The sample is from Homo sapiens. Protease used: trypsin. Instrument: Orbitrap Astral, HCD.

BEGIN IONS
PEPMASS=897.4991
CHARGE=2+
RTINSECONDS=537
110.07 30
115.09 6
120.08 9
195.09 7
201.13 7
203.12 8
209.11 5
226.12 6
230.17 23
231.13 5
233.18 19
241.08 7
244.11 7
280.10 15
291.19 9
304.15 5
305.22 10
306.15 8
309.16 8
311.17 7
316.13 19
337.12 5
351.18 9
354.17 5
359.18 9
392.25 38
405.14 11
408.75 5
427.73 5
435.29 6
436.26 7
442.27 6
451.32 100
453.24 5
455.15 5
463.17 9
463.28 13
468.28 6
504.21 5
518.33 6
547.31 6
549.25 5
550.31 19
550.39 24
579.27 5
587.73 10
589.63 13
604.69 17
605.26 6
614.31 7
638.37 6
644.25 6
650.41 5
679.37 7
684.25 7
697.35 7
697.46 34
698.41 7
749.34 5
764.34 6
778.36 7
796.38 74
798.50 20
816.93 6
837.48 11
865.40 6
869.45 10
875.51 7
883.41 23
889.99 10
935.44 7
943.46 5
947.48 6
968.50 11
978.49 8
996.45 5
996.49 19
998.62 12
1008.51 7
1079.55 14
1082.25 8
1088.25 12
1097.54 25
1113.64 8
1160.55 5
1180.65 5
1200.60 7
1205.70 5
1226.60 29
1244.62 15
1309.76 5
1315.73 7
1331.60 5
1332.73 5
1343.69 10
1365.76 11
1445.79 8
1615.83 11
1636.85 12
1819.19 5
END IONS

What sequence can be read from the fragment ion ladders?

With m/z 897.4991 and charge 2+, the precursor has a neutral mass of 1792.984 Da.

y ladder, starting at 19.018 for water plus a proton, read from the C-terminus:
y1 451.32: +432.30 = K(+304.21)
y2 550.39: +99.07 = V
y3 697.46: +147.07 = F
y4 798.50: +101.04 = T
y6 998.62: +200.12 = a gap, perhaps L/I + S, or T + V
y7 1113.64: +115.02 = D
How far from the last y ion to MH+? 680.35 = a gap, left open

Take a proton (1.007) as the start and read the b series from the N-terminus:
b1 392.25: +391.24 = S with the terminal +304.21
b2 463.28: +71.03 = A
b3 550.31: +87.03 = S
b5 796.38: +246.07 = a gap, perhaps D + M
b6 883.41: +87.03 = S
b7 996.49: +113.08 = L/I
b8 1097.54: +101.05 = T
b9 1244.62: +147.08 = F
b10 1343.69: +99.07 = V
Difference between MH+ less water and the last b ion: 432.29 = K(+304.21)

Across the two ladders, b 550.31 to the complement of y 1113.64: 131.05 = M

The matched sequence, (+304.21)-SASMDSLTFVK(+304.21), has a theoretical mass of 1792.989 Da. The mass differences alone cannot distinguish L from I.

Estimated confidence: 99%
Peaks accounted for: y1 (451.32); y2 (550.39); y3 (697.46); y4 (798.50); y6 (998.62); y7 (1113.64); b1 (392.25); b2 (463.28); b3 (550.31); b5 (796.38); b6 (883.41); b7 (996.49); b8 (1097.54); b9 (1244.62); b10 (1343.69); b5-H2O (778.36); b6-H2O (865.40); b7-H2O (978.49); b8-H2O (1079.55); b9-H2O (1226.60); a2 (435.29); a7 (968.50); ASMD internal (405.14); imm. F (120.08); whole tag (305.22)